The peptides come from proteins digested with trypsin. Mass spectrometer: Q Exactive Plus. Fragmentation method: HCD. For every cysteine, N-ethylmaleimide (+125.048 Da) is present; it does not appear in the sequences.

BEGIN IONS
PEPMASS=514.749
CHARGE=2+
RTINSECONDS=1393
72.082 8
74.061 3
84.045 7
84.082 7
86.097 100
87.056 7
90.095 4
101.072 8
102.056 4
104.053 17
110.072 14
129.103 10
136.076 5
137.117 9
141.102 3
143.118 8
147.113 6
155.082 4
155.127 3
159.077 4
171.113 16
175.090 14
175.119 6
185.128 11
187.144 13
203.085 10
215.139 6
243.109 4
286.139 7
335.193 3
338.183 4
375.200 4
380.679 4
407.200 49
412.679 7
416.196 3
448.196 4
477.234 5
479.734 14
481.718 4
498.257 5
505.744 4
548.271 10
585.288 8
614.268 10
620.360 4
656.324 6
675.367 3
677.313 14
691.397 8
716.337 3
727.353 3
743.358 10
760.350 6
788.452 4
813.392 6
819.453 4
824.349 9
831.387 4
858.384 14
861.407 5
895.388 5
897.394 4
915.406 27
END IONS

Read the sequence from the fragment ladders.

Precursor m/z = 514.749, charge = 2+, neutral mass = 1027.483 Da.

Reading from the C-terminal end, the y series starts at water plus a proton (19.018):
y1 147.113: +128.095 = K
y3 335.193: +188.080 = a gap that fits G + M, or S + T (order open)
y4 498.257: +163.064 = Y
y5 585.288: +87.031 = S
y6 656.324: +71.036 = A
y7 743.358: +87.034 = S
y8 858.384: +115.026 = D
y9 915.406: +57.022 = G
Gap between the last y ion and the whole peptide (MH+): 113.08 = L/I

b series, N-terminal residue first, counted from a proton (1.007):
b2 171.113: +170.106 = a gap that fits A + V, or G + L/I (order open)
b3 286.139: +115.026 = D

These steps get as far as LGDSASY<gap 188.080>K, leaving the gaps open. I and L are not distinguished.

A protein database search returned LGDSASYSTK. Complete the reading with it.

188.080: ST, 188.080 by calculation
Whole peptide: calculated 1027.482 Da, measured 1027.483.

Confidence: 99%
Assignments:
  74.061 immonium T
  84.082 immonium K-NH3
  86.097 immonium L/I
  129.103 y1-H2O+
  136.076 immonium Y
  143.118 a2+
  147.113 y1+
  171.113 b2+
  286.139 b3+
  335.193 y3+
  498.257 y4+
  505.744 precursor-H2O++
  585.288 y5+
  656.324 y6+
  743.358 y7+
  858.384 y8+
  897.394 y9-H2O+
  915.406 y9+